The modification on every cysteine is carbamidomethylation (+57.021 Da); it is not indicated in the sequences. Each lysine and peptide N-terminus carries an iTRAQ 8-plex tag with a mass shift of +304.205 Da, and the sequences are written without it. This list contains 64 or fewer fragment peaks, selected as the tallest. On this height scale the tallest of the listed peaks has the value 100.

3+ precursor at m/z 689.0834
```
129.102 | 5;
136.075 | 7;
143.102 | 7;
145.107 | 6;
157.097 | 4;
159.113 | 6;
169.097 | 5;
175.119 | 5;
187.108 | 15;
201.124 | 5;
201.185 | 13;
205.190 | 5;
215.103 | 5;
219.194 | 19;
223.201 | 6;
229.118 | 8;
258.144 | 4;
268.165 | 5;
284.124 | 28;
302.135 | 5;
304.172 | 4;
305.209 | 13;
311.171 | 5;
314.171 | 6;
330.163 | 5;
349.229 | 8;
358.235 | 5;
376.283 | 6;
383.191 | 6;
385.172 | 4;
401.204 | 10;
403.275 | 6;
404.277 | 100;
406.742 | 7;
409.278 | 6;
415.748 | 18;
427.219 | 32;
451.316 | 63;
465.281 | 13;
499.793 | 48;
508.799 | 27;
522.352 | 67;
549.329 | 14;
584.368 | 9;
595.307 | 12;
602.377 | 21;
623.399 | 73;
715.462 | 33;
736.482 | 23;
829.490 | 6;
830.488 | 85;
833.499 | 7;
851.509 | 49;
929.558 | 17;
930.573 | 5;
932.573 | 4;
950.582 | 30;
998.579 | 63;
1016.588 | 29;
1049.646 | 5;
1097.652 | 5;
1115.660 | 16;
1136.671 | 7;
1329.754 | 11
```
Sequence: VPTIDVSVVDLTAK
Certainty: 0.99
Elemental formula: C79[13C]14H161N21[15N]2O28 | Calculated monoisotopic mass: 2064.2292 Da | Error: -0.4 ppm | Matched intensity: 76% | Bond coverage: 12 of 13 | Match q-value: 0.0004 | From protein: Glyceraldehyde-3-phosphate dehydrogenase (GapC1, Q9M7R4) | Protein positions: 274-287 | Protein's organism: Phaeodactylum tricornutum | Stretches of unproven order: P2-T3
Interpreted peaks:
int(VS-CO)	159.11
int(VS-H2O)	169.10
int(VS)	187.11
int(ID-CO)	201.12
int(DV)	215.10
int(ID)	229.12
int(DVS-H2O)	284.12
int(DVS)	302.14
intact tag	305.21
int(VVD)	314.17
int(TID)	330.16
a1	376.28
int(DVSV)	401.20
b1	404.28
int(PTID)	427.22
y1	451.32
y2	522.35
b3-H2O	584.37
b3	602.38
y3	623.40
b4	715.46
y4	736.48
b5	830.49
y5-H2O	833.50
y5	851.51
b6	929.56
y6-H2O	932.57
y6	950.58
b7-H2O	998.58
b7	1016.59
y7	1049.65
b8-H2O	1097.65
b8	1115.66
y8	1136.67
b10	1329.75

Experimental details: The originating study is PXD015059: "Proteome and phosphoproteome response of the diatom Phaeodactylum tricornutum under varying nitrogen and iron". In terms of species, the sample is from Phaeodactylum tricornutum. Recorded for this sample: material: cells. Enzyme: trypsin. Measured on LTQ Orbitrap Velos.